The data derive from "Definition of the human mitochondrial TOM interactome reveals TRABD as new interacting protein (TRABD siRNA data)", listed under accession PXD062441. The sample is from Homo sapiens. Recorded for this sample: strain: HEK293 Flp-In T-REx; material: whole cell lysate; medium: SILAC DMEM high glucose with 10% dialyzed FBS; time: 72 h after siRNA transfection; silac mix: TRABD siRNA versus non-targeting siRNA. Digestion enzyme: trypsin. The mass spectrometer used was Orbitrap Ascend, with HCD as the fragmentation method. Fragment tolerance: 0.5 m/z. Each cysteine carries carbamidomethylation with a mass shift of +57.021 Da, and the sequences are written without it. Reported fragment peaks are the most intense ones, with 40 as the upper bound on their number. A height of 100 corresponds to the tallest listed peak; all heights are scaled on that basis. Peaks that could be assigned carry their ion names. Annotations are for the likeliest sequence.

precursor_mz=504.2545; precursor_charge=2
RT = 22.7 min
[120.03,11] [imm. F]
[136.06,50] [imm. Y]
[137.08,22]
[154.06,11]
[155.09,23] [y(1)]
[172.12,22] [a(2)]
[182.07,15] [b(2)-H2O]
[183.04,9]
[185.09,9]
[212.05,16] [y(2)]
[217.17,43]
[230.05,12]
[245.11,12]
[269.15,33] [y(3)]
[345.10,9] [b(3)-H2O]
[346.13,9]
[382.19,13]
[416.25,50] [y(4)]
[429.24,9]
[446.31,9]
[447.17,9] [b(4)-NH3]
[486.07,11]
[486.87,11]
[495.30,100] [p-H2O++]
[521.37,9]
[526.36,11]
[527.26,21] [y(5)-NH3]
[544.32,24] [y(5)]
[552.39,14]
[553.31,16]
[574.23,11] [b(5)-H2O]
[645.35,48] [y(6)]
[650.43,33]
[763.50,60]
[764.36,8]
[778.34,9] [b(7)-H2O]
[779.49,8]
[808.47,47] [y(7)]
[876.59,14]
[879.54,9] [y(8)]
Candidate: QAYTQFGGK[+8.0142]
Chance of being right: 0.99
Formula: C39[13C]6H66N10[15N]2O14
Precursor error: -1.9 ppm
Backbone bonds with an ion: 8 of 8
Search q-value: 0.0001
Protein's organism: Homo sapiens